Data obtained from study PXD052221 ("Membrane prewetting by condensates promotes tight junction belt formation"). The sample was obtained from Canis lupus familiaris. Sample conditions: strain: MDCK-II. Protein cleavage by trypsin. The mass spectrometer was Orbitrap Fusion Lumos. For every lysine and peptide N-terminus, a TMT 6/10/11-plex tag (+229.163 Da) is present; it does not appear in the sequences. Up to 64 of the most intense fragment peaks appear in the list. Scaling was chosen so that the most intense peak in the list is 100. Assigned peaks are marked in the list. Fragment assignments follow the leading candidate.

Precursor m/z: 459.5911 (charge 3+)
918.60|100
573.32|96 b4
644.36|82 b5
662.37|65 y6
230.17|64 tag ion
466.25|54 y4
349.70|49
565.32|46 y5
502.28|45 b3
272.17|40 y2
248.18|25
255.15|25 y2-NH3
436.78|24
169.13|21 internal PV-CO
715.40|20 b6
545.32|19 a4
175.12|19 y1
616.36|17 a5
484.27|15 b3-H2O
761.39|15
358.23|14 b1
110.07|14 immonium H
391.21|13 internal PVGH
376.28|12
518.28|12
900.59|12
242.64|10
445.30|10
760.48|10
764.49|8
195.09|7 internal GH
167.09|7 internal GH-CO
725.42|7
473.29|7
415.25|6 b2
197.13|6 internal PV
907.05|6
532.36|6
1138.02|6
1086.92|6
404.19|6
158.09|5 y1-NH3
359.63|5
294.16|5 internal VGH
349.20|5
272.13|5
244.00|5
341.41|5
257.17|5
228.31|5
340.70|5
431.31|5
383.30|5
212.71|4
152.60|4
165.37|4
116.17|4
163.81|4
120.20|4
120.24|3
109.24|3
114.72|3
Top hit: QGSAAAPVGHPR
Probability correct: 99%
Formula: C56[13C]4H98N19[15N]O17
Theoretical neutral mass: 1375.7523 Da
Mass error: -0.6 ppm
Explained intensity: 63%
Cleavages seen: 10 of 11
Protein match: Proline rich coiled-coil 2A (PRRC2A, A0A8C0MFG3)
Position in protein: 1490-1501
Protein's organism: Canis lupus
Residues whose order the peaks leave open: G9-H10